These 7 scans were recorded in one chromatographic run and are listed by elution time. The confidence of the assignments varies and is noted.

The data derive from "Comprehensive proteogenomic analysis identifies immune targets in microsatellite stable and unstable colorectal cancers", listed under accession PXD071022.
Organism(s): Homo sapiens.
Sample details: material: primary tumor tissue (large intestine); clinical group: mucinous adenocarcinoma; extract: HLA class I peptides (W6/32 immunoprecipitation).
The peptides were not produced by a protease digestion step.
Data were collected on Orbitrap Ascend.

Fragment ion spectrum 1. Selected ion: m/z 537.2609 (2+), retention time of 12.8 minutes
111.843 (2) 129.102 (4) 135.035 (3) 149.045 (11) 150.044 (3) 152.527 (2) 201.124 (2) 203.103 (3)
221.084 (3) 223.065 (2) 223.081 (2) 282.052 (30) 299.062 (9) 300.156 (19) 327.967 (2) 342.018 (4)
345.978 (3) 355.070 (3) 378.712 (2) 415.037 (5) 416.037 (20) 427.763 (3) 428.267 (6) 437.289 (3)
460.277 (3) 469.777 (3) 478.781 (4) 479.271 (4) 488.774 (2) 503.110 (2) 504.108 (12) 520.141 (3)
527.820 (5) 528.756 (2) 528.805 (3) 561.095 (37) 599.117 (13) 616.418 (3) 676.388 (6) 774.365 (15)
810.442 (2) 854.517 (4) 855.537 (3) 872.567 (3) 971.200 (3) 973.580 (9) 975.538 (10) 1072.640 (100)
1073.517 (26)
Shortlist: none found
Measured neutral mass: 1072.507 Da

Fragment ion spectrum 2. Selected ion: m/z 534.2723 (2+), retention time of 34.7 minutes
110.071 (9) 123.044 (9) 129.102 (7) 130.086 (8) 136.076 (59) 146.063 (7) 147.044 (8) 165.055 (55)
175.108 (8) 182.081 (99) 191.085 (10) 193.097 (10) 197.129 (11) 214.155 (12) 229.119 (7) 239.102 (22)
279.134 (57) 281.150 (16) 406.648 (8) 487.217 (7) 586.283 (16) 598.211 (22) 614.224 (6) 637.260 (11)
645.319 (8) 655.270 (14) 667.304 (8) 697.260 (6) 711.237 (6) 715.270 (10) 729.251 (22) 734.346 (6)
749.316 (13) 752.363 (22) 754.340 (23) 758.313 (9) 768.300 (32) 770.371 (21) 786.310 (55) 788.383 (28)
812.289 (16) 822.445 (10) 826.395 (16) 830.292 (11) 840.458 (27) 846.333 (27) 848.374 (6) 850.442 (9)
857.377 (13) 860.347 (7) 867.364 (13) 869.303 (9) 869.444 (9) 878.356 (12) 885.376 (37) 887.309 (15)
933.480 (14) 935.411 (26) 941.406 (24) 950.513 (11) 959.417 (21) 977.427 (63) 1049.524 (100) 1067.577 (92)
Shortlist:
1) QLDNKTSVY: 60%
Measured neutral mass: 1066.530 Da
Matched peaks:
ion	m/z
y1	182.081
y2	281.150
y7	826.395
b7-NH3	770.371
b8-NH3	869.444
a2	214.155
imm Y	136.076
Probably mixed in: MSEEHTAVY (2+, m/z 533.73): b5 614.224, b6 715.270, b7 786.310, y7 848.374, b8 885.376, y8 935.411

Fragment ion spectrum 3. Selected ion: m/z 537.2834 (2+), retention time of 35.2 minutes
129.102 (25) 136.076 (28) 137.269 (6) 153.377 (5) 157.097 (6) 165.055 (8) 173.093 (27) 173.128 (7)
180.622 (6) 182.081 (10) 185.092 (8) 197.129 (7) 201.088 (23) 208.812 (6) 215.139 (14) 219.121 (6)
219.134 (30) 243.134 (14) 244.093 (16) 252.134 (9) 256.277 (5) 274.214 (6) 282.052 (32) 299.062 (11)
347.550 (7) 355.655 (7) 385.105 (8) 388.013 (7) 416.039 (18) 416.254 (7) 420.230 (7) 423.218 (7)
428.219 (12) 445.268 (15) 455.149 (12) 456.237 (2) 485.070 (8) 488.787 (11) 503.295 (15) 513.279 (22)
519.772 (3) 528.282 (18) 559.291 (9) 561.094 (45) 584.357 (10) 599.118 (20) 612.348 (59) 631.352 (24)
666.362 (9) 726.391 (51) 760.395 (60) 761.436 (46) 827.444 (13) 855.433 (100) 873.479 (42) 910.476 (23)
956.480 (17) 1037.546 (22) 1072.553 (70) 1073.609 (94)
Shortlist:
1) REQVVNETV: 85%
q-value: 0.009
Source protein: Next to BRCA1 gene 1 protein (NBR1, Q14596)
Species: Homo sapiens
Measured neutral mass: 1072.552 Da
Order not shown by the fragments: R1-V4
Matched peaks:
ion	m/z
y2	219.134
b4	513.279
b5	612.348
b6	726.391
b7	855.433
b7^2	428.219
b8	956.480
a5	584.357
a7	827.444
precursor-H2O^2	528.282

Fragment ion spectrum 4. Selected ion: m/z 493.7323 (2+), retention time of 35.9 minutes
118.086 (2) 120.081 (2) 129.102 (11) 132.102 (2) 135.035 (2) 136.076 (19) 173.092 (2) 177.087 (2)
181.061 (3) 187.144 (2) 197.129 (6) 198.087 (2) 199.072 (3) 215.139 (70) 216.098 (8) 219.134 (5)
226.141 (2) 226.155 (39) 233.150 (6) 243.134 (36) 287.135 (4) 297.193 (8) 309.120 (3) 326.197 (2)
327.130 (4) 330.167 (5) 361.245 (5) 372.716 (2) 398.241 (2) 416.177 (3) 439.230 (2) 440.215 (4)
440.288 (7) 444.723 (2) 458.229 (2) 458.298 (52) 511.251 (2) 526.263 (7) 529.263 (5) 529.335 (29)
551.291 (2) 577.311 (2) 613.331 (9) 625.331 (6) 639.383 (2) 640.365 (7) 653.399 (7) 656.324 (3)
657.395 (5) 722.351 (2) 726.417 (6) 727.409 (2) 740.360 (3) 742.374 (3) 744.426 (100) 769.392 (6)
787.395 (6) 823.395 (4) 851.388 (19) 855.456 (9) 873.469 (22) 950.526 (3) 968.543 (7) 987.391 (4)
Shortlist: no peptide assigned
Measured neutral mass: 985.450 Da
Seems to contain ions of: LESQAPKTI (2+, m/z 493.78): y1 132.102, y2 233.150, b2 243.134, b3 330.167, y3 361.245, y4 458.298, b5 529.263, y5 529.335, y6 657.395, y7 744.426, b8 855.456, y8 873.469

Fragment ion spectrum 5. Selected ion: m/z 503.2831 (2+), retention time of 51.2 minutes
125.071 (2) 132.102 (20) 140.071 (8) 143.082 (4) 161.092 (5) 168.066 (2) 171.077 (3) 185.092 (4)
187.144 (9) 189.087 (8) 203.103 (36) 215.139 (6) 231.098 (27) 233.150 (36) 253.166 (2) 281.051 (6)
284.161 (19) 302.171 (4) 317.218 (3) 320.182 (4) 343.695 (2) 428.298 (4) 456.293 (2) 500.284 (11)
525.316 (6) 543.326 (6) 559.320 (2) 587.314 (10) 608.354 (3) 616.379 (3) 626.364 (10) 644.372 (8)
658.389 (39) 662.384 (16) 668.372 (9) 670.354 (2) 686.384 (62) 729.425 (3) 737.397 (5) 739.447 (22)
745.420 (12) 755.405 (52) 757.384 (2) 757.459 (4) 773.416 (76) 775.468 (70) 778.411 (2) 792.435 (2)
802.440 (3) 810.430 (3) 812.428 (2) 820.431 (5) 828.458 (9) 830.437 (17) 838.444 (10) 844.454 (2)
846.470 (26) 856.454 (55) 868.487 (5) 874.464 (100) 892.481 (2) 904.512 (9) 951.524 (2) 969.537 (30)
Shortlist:
1) RLSVSTETL: 90%
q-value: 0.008
Source protein: Leucine-rich repeat-containing protein 58 (LRRC58, Q96CX6)
Species: Homo sapiens
Measured neutral mass: 1004.552 Da
Order not shown by the fragments: R1-V4
Matched peaks:
ion	m/z
y1	132.102
y2	233.150
b4	456.293
b5	543.326
b6	644.372
b7	773.416
b8	874.464
y2-H2O	215.139
b2-NH3	253.166
b5-H2O	525.316
b6-H2O	626.364
b7-H2O	755.405
b8-H2O	856.454
a4	428.298
a6	616.379
a7	745.420
a8	846.470
ST-CO internal	161.092
ST-H2O internal	171.077
ST internal	189.087
TE-CO internal	203.103
TE internal	231.098

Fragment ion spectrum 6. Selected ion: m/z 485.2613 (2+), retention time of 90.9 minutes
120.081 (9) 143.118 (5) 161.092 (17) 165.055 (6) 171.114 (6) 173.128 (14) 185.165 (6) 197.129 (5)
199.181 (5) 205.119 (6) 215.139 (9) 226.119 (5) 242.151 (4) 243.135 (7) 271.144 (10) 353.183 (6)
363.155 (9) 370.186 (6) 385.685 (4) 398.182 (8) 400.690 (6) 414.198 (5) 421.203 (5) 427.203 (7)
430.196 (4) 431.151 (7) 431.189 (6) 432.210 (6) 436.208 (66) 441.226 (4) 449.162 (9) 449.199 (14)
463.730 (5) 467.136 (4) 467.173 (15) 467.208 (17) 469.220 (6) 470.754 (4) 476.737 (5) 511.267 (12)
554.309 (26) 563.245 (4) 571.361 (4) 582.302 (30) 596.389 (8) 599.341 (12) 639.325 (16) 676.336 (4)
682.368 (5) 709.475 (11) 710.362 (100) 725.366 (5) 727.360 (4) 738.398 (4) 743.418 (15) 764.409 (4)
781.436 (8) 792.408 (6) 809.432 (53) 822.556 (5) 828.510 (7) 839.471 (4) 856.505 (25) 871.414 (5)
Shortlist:
1) APGGWLQVAA: 85%
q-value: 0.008
Source protein: pre-rRNA 2'-O-ribose RNA methyltransferase FTSJ3 (FTSJ3, Q8IY81)
Species: Homo sapiens
Measured neutral mass: 968.508 Da
Order not shown by the fragments: A1-G3, G4-W5
Matched peaks:
ion	m/z
y2	161.092
b3	226.119
b5	469.220
b6	582.302
b7	710.362
b8	809.432
y3-H2O	242.151
b8-NH3	792.408
a5	441.226
a6	554.309
a7	682.368
a8	781.436
PGGW internal	398.182
PGGWL internal	511.267
PGGWLQ internal	639.325

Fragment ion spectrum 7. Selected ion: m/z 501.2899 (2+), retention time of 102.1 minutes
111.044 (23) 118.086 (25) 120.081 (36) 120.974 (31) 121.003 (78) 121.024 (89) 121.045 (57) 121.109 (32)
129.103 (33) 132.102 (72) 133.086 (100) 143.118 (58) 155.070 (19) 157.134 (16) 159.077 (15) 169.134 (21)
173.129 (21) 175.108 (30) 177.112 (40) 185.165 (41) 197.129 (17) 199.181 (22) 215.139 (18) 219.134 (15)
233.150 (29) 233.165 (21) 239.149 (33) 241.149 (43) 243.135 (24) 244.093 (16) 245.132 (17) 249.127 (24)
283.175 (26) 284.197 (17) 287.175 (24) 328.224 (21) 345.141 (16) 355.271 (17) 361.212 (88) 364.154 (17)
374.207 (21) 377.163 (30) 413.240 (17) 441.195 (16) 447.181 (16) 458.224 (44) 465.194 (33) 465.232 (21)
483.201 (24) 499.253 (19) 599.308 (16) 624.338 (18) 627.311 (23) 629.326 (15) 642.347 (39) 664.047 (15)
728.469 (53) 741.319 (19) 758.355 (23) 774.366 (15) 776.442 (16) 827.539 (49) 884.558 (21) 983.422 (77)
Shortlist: unassigned
Measured neutral mass: 1000.565 Da